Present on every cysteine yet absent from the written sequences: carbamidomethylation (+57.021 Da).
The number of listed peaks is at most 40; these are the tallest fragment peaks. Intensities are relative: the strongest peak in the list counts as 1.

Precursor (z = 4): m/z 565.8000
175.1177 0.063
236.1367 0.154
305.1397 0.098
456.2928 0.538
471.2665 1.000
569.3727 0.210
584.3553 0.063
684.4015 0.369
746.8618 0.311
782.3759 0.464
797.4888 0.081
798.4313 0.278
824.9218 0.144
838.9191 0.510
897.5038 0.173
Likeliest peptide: HRAEDAAEDRILDALLPQAR
How sure: very likely
PTMs: none
Formula: C95H158N32O32
Calculated mass: 2259.1720 Da
Precursor error: -0.5 ppm
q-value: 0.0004
Neutral mass: 2259.171 Da
Identified fragments: 175.1177 -> y1, 236.1367 -> y4++, 305.1397 -> b5++, 471.2665 -> y4, 584.3553 -> y5, 746.8618 -> b13++, 782.3759 -> b14++, 838.9191 -> b15++
Looks chimeric with: ALLKGDAEVLDLPAIR [z=3] - 456.2928 -> y4, 569.3727 -> y5, 684.4015 -> y6, 797.4888 -> y7, 798.4313 -> b8, 897.5038 -> b9

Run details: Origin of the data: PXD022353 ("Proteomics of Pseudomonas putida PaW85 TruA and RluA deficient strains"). Derived from Pseudomonas putida KT2440. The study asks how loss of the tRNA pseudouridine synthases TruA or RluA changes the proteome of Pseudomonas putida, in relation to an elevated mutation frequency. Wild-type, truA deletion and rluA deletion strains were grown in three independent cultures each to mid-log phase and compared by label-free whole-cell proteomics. The sample: strain: PaW85 (KT2440 isogenic); material: whole cells; genotype: wild type; medium: M9 glucose + casamino acids; time: mid-log phase. Proteolytic enzyme: trypsin. Recorded on LTQ Orbitrap XL.